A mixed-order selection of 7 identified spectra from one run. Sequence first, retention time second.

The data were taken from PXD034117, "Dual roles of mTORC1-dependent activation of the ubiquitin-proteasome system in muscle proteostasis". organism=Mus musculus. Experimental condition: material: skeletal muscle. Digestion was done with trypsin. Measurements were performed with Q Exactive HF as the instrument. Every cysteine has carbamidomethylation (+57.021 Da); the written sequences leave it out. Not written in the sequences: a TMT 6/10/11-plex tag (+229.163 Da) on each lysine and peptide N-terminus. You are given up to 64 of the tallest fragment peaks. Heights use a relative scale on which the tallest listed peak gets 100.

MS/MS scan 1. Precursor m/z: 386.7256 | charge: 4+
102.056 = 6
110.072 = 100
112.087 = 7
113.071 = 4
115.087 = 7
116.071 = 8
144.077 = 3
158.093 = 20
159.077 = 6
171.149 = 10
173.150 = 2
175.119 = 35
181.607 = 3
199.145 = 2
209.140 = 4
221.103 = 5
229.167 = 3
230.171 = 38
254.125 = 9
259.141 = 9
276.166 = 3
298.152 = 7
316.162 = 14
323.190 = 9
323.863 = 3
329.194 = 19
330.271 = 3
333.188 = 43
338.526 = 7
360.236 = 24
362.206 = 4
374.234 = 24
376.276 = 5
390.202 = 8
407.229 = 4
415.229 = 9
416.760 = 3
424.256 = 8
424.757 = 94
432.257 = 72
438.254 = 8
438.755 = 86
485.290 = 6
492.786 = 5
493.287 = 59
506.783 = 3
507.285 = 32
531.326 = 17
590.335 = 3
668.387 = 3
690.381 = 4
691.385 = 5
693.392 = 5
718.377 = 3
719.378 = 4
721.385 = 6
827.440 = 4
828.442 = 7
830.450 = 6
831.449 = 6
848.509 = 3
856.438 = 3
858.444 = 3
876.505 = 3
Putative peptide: CKEHVVGTR
Confidence: near certain, 99%
Identified fragments: 110.07 immonium H, 438.76 b3++, 432.26 y4, 333.19 y3, 230.17 tag ion, 175.12 y1, 507.29 b4++, 374.23 b2++, 158.09 y1-NH3, 531.33 y5, 316.16 y3-NH3, 171.15 VV-CO internal, 259.14 y2-NH3, 415.23 y4-NH3, 390.20 b1, 112.09 immonium R-NH3, 338.53 b4+++, 102.06 immonium E, 159.08 GT internal, 362.21 a1, 876.51 b3, 276.17 y2, 848.51 a3, 668.39 y6, 199.15 VV internal
Eluted at 18.3 min

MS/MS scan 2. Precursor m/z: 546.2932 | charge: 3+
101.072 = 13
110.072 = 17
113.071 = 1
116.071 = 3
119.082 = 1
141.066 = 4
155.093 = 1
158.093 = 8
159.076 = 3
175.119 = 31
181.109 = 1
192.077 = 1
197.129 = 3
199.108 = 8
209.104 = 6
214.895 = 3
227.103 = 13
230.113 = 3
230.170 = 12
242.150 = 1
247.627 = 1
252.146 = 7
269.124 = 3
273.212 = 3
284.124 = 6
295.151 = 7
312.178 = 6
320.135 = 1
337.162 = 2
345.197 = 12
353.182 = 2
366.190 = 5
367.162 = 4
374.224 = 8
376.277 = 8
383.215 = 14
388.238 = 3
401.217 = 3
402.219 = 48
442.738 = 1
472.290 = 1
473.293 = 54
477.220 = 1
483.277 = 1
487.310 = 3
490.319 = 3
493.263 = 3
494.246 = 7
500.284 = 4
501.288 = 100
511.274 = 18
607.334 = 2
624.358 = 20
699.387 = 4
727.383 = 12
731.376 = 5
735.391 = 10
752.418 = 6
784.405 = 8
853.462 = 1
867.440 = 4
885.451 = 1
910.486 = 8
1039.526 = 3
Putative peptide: DGVPEGTQLQAHR
Confidence: near certain, 99%
Identified fragments: 501.29 b3, 473.29 a3, 402.22 b2, 175.12 y1, 624.36 y5, 511.27 y4, 110.07 immonium H, 383.22 y3, 101.07 immonium Q, 227.10 PE internal, 345.20 b1, 230.17 tag ion, 727.38 b5, 735.39 y6-NH3, 158.09 y1-NH3, 199.11 PE-CO internal, 910.49 y8, 784.41 b6, 374.22 a2, 295.15 y2-NH3, 494.25 y4-NH3, 752.42 y6, 312.18 y2, 284.12 PEG internal, 209.10 AH internal, 366.19 y3-NH3, 867.44 b7-H2O, 699.39 a5, 141.07 GT-H2O internal, 197.13 VP internal, 230.11 TQ internal, 493.26 y4-H2O, 1039.53 y9, 159.08 GT internal, 337.16 QAH internal, 607.33 y5-NH3, 247.63 y4-NH3++, 181.11 AH-CO internal, 242.15 QL internal, 885.45 b7, 853.46 y7, 483.28 b3-H2O
Eluted at 24.7 min

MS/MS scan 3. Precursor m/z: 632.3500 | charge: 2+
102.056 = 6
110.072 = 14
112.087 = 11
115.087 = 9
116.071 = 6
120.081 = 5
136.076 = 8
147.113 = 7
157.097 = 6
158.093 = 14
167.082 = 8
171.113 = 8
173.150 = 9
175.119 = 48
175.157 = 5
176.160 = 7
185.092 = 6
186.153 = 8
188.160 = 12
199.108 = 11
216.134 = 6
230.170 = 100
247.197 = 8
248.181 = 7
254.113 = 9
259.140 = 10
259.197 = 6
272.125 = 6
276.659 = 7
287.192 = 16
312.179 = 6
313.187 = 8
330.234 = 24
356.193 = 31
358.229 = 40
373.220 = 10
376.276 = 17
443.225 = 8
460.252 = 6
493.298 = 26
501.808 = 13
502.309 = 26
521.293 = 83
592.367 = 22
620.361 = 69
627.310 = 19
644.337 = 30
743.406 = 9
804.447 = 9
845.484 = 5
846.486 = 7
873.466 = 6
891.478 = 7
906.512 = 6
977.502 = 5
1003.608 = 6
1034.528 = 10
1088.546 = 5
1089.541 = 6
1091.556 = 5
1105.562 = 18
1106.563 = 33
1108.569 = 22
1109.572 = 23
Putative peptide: GAYVPSSPTR
Confidence: near certain, 99%
Identified fragments: 230.17 tag ion, 521.29 b3, 620.36 b4, 175.12 y1, 358.23 b2, 356.19 y3-NH3, 644.34 y6, 493.30 a3, 330.23 a2, 592.37 a4, 627.31 y6-NH3, 287.19 b1, 158.09 y1-NH3, 199.11 PT internal, 112.09 immonium R-NH3, 373.22 y3, 259.14 y2-NH3, 254.11 PSS-H2O internal, 804.45 b6, 743.41 y7, 443.23 y4-NH3, 167.08 PS-H2O internal, 136.08 immonium Y, 171.11 PT-CO internal, 891.48 b7, 460.25 y4, 185.09 PS internal, 259.20 a1, 873.47 b7-H2O, 157.10 PS-CO internal, 272.13 PSS internal, 977.50 y9
Eluted at 27.0 min

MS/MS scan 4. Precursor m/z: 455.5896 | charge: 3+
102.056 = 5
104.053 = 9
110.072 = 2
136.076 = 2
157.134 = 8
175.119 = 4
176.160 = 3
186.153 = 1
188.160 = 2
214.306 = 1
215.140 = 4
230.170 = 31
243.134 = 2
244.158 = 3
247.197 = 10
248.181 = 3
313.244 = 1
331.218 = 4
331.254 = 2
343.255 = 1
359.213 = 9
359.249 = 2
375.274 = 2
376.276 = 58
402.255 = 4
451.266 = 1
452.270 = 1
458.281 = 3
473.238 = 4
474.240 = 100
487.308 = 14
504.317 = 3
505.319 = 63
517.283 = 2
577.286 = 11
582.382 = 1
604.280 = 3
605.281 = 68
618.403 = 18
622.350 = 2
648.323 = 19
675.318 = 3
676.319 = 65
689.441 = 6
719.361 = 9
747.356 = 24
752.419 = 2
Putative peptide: EDMAALEK
Confidence: near certain, 99%
Identified fragments: 474.24 b2, 605.28 b3, 676.32 b4, 505.32 y2, 376.28 y1, 230.17 tag ion, 747.36 b5, 648.32 a4, 618.40 y3, 487.31 y2-H2O, 577.29 a3, 719.36 a5, 104.05 immonium M, 359.21 b1, 689.44 y4, 102.06 immonium E, 215.14 LE-CO internal, 331.22 a1, 244.16 y2-H2O++, 359.25 y1-NH3, 243.13 LE internal
Eluted at 43.4 min

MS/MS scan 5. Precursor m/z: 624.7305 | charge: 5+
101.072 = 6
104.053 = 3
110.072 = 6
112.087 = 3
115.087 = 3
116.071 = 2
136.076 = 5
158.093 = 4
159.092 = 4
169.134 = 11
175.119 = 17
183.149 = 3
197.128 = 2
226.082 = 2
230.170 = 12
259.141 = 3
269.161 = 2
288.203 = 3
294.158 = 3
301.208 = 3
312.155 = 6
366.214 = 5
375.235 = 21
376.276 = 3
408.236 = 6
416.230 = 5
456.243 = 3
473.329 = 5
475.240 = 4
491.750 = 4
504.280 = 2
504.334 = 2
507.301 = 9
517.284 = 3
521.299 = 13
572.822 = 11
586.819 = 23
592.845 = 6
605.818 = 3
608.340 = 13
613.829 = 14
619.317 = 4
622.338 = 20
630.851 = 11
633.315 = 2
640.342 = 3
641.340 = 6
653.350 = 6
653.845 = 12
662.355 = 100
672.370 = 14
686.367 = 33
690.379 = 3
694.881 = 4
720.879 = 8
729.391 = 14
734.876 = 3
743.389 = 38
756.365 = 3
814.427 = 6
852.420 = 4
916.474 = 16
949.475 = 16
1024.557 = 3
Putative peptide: ASEASRPIMAQNPVDPPGRPEVTDVTR
Confidence: near certain, 99%
Identified fragments: 662.36 y12++, 743.39 b12++, 686.37 b11++, 586.82 b9++, 375.24 y3, 622.34 b10++, 175.12 y1, 916.47 y8, 672.37 y6-H2O, 613.83 y11++, 521.30 b8++, 653.85 y12-NH3++, 230.17 tag ion, 169.13 PV-CO internal, 101.07 immonium Q, 312.16 PVD internal, 408.24 PPGR internal, 814.43 b6-NH3, 653.35 y12-H2O++, 416.23 b6++, 158.09 y1-NH3, 301.21 b1, 690.38 y6, 517.28 b3, 112.09 immonium R-NH3, 456.24 b7-NH3++, 259.14 y2-NH3, 104.05 immonium M, 734.88 b12-NH3++, 1024.56 b8-NH3, 197.13 PV internal
Eluted at 44.2 min

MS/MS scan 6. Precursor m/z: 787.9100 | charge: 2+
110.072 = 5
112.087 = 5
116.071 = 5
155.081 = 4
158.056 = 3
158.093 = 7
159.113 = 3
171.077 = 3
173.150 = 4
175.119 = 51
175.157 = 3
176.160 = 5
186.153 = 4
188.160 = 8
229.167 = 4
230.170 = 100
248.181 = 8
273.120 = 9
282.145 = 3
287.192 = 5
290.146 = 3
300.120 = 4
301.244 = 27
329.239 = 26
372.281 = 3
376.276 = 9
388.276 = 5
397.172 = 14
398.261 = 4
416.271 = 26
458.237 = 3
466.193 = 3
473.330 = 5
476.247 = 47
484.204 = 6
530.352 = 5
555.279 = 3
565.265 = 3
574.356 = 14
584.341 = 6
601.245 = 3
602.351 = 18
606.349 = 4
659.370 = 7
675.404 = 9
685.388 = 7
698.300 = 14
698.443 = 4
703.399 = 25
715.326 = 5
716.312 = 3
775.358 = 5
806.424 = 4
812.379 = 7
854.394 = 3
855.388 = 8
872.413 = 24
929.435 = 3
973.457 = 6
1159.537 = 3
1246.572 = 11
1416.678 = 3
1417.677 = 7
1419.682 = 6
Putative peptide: VSWTPPSDSVDR
Confidence: near certain, 99%
Identified fragments: 230.17 tag ion, 175.12 y1, 476.25 y4, 301.24 a1, 416.27 b2, 329.24 b1, 703.40 b4, 872.41 y8, 602.35 b3, 574.36 a3, 397.17 PPSD internal, 1246.57 y11, 675.40 a4, 273.12 y2-NH3, 855.39 y8-NH3, 685.39 b4-H2O, 158.09 y1-NH3, 484.20 PPSDS internal, 584.34 b3-H2O, 973.46 y9, 112.09 immonium R-NH3, 775.36 y7, 388.28 a2, 300.12 PSD internal, 398.26 b2-H2O, 458.24 y4-H2O, 290.15 y2, 601.25 PSDSVD internal, 854.39 y8-H2O, 1159.54 y10, 282.15 PPS internal
Eluted at 48.6 min

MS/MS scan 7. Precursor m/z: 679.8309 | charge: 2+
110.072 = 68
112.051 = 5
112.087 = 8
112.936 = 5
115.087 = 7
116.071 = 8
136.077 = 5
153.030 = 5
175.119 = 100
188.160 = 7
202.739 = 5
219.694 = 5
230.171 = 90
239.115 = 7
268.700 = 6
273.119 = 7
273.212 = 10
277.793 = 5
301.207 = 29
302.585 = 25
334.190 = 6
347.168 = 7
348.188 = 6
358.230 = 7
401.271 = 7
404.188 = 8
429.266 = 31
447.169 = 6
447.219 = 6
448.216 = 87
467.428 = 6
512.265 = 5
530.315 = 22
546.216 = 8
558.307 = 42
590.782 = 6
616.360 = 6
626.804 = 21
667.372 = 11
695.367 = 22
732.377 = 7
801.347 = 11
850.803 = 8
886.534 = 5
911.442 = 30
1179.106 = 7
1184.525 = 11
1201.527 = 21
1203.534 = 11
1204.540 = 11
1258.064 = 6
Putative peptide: AQEHTDTGDR
Confidence: near certain, 99%
Identified fragments: 175.12 y1, 230.17 tag ion, 448.22 y4, 110.07 immonium H, 558.31 b3, 429.27 b2, 911.44 b6, 301.21 b1, 695.37 b4, 530.32 a3, 667.37 a4, 1184.53 b9, 801.35 y7, 273.21 a1, 546.22 y5-NH3, 112.09 immonium R-NH3, 239.12 HT internal, 401.27 a2, 347.17 y3, 273.12 y2-NH3, 447.22 b6-H2O++
Eluted at 10.4 min